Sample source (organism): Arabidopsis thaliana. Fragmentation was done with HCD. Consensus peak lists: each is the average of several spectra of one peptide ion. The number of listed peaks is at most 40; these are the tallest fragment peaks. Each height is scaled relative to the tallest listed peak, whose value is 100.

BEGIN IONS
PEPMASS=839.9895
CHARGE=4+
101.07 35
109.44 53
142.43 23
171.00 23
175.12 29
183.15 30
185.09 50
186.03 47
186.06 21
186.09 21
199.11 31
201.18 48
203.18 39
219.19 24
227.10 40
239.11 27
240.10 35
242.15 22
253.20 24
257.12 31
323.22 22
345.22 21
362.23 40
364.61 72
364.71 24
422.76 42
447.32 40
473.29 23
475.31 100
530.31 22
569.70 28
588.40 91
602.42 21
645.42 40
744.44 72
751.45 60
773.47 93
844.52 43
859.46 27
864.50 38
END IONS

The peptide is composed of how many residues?
Residues: 26.

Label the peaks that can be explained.
175.12 is y1 +R, 345.22 is y3 +GL, 530.31 is y5 +AN, 744.44 is y7 +TL, 859.46 is y8 +D, 751.45 is y11++ +PIK[iTRAQ8plex], 864.50 is y13++ +PE, 362.23 is b1 +[iTRAQ8plex]-G, 475.31 is b2 +L, 588.40 is b3 +L, 645.42 is b4 +G, 773.47 is b5 +Q, 844.52 is b6 +A, 447.32 is a2, 186.09 is internal GQ, 199.11 is internal PE-CO, 227.10 is internal PE, 242.15 is internal LQ, 257.12 is internal QQ, 101.07 is Q immonium

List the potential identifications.
#1 [iTRAQ8plex]-GLLGQATTTLQQLPEPIK[iTRAQ8plex]DTLANGLR (99%)

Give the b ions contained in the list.
b1, b2, b3, b4, b5 and b6.

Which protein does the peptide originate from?
Probable plastid-lipid-associated protein 9, chloroplastic (PAP9, Q9M2P7), residues 228 to 253.

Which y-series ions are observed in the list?
y1, y3, y5, y7, y8, y11 and y13.

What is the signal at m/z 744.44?
The m/z 744.44 peak is y7, meaning the last 7 residues (TLANGLR), charge 1+.